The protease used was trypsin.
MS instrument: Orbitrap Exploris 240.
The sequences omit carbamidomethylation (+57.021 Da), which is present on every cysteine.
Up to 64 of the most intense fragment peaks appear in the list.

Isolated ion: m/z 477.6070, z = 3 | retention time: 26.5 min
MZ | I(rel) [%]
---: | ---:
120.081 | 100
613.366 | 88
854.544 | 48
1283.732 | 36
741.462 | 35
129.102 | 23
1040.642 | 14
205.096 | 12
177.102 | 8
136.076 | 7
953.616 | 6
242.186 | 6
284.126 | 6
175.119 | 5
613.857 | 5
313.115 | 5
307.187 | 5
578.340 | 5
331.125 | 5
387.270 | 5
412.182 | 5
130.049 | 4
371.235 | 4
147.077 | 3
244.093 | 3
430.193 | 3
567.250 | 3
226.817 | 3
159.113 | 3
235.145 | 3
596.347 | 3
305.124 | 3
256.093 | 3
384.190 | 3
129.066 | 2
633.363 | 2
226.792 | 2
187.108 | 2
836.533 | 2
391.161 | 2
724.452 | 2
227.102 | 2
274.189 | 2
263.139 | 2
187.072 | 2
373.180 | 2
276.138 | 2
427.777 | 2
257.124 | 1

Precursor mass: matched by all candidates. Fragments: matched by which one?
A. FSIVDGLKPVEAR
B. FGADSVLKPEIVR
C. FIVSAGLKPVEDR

B = FGADSVLKPEIVR. A count of matched b and y ions gives 2 for A, 17 for B and 2 for C.

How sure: 99%
Assigned peaks: Imm-F 120.081, internal-GA 129.066, internal-SV-CO 159.113, y1 175.119, a2 177.102, internal-AD 187.072, internal-SV 187.108, b2 205.096, internal-PE 227.102, internal-LK 242.186, internal-GAD 244.093, y2 274.189, b3 276.138, y5²⁺ 307.187, internal-GADS 331.125, y6²⁺ 371.235, y3 387.270, b4 391.161, y7²⁺ 427.777, y10²⁺ 578.340, y5-NH3 596.347, y5 613.366, y11²⁺ 613.857, y12-H2O²⁺ 633.363, y6 741.462, y7-H2O 836.533, y7 854.544, y8 953.616, y9 1040.642, y12 1283.732